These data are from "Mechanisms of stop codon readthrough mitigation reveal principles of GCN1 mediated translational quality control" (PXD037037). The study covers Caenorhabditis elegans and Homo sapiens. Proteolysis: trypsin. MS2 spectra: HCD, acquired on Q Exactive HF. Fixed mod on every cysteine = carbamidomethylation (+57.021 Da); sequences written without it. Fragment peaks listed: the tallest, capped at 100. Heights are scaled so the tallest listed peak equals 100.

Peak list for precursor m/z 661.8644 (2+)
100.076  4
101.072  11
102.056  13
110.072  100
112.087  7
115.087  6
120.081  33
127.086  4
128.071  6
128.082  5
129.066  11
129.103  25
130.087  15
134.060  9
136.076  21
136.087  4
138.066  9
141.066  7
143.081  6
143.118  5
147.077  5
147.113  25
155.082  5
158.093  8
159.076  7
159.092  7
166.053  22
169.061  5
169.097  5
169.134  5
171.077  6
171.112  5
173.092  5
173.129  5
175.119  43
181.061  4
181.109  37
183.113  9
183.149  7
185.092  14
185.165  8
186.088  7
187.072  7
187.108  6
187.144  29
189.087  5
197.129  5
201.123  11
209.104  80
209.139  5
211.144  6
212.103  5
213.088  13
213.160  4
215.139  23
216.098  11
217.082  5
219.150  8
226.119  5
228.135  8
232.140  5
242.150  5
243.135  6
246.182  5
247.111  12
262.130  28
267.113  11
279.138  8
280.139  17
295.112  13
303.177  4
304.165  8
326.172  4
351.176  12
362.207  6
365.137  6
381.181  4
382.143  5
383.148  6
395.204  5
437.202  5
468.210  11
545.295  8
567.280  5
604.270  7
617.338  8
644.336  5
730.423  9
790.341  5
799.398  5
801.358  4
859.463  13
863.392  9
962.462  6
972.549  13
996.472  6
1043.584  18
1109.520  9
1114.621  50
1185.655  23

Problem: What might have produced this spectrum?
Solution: HAAALELNISGAR (confident)

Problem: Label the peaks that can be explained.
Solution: {"E immonium": 102.056, "H immonium": 110.072, "R-NH3 immonium": 112.087, "y1-NH3": 158.093, "y1": 175.119, "a2": 181.109, "b2": 209.104, "internal SGA": 216.098, "b3-H2O": 262.130, "b3": 280.139, "y3": 303.177, "b4": 351.176, "y6": 617.338, "y7": 730.423, "y8": 859.463, "y9": 972.549, "y10": 1043.584, "y11": 1114.621, "y12": 1185.655}